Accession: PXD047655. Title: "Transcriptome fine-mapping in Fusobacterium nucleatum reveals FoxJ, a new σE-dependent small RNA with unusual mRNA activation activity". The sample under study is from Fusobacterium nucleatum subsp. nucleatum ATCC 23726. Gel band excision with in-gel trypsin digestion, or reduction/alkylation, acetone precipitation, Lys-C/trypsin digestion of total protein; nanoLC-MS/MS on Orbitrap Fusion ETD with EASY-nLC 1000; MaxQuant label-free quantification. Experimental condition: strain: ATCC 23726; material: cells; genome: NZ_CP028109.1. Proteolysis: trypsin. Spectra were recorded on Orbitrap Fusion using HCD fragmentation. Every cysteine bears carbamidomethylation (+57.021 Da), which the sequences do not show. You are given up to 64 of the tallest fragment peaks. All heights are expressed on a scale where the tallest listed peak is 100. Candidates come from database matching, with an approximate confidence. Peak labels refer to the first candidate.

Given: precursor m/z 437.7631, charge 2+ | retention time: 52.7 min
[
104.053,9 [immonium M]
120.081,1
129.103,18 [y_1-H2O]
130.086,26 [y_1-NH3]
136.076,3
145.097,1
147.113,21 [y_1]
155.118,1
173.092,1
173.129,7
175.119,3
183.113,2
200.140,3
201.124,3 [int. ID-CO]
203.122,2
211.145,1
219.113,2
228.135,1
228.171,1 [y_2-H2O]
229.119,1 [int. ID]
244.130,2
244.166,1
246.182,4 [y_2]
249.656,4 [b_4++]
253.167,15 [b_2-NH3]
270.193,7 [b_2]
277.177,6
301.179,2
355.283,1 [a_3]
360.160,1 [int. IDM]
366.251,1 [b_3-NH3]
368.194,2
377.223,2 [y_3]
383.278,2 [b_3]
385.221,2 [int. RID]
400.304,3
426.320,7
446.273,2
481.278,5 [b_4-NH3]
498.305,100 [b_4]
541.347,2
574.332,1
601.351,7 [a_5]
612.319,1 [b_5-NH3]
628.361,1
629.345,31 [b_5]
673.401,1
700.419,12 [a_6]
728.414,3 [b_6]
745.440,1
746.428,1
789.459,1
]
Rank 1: LRIDMVK
Confidence: 50%
Alternatives: IRIDMVK (50%)
I/L variants: identical fragment masses.